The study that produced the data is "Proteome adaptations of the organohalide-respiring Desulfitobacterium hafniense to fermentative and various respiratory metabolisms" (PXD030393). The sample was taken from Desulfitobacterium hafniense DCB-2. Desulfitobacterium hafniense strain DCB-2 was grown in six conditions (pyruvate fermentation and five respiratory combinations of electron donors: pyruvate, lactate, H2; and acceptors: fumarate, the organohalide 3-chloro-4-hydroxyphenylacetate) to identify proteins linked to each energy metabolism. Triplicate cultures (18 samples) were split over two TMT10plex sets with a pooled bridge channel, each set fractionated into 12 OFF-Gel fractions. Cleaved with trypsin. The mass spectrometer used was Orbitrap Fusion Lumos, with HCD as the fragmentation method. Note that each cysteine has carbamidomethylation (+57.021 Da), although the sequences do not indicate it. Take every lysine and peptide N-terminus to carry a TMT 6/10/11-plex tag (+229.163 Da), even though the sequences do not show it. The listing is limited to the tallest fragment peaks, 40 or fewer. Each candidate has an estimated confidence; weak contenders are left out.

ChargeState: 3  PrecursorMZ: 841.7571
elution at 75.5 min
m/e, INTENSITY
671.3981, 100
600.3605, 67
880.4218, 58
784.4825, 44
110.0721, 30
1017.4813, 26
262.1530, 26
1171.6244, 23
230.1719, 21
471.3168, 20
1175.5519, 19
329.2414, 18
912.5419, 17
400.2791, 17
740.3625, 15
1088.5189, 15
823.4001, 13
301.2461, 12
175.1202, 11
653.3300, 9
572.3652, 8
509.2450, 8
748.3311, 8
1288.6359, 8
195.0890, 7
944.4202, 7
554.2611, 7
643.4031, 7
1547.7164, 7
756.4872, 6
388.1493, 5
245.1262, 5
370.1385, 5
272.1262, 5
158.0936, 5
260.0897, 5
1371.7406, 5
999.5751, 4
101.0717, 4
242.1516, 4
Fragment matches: y1 175.1202; y2 262.1530; y4 554.2611; y5 653.3300; y6 740.3625; y8 944.4202; b1 329.2414; b2 400.2791; b3 471.3168; b4 600.3605; b5 671.3981; b6 784.4825; b7 912.5419; b8 999.5751; b10 1171.6244; b12 1371.7406; y1-17 158.0936; y2-17 245.1262; y7-64 823.4001; y8-64 880.4218; y9-64 1017.4813; y10-64 1088.5189; y11-64 1175.5519; y12-64 1288.6359; y15-64 1547.7164; a1 301.2461; a4 572.3652; a5 643.4031; a6 756.4872; internal-HG 195.0890; internal-IQ 242.1516; internal-SGD 260.0897; internal-AAE 272.1262; internal-QSGD 388.1493; imm Q 101.0717; imm H 110.0721; whole tag 230.1719
Suggested sequence: VAAEAIQSGDLSAHGM[Oxidation]SVYESR - 0.99
Formula: C103[13C]4H172N29[15N]O38S
Monoisotopic mass: 2522.2274 Da
Share of listed intensity explained: 97%
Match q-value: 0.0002
Protein: Electron-transferring-flavoprotein dehydrogenase (Dhaf_2774, B8FX79)
Location: 328-349
Order not shown by the fragments: G9-D10, L11-S12, A13-H14, G15-M16, Y19-E20